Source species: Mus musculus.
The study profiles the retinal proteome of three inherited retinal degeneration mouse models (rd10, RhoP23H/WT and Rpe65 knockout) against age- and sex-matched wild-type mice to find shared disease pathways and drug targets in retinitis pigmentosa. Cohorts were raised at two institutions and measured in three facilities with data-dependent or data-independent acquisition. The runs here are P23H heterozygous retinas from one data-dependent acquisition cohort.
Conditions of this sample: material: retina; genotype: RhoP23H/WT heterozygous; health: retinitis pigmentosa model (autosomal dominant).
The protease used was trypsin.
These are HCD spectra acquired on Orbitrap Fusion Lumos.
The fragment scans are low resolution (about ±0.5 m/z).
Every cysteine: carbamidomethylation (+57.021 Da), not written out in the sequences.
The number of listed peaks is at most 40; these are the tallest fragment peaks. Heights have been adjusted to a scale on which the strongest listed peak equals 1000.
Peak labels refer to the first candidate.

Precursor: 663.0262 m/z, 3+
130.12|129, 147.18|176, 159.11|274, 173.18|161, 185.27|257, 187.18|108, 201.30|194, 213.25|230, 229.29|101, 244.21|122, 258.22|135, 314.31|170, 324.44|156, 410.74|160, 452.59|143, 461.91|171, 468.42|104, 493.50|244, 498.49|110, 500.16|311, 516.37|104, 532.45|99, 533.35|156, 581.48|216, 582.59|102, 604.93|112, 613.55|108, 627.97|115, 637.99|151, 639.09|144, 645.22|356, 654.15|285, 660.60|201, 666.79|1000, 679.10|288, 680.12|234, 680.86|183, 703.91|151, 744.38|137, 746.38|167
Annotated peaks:
- y1 +K, 147.18
- y5, 493.50
- b2 +IV, 213.25
- b3 +T, 314.31
- b5 +PG, 468.42
- b9++, 461.91
- y1-NH3, 130.12
- a2, 185.27
Peptide: IVTPGK[+43.0058]GILAADESVGSMAK
Probability: 40%
Other possibilities: something unlisted, probability 60%
Measured neutral mass: 1986.057 Da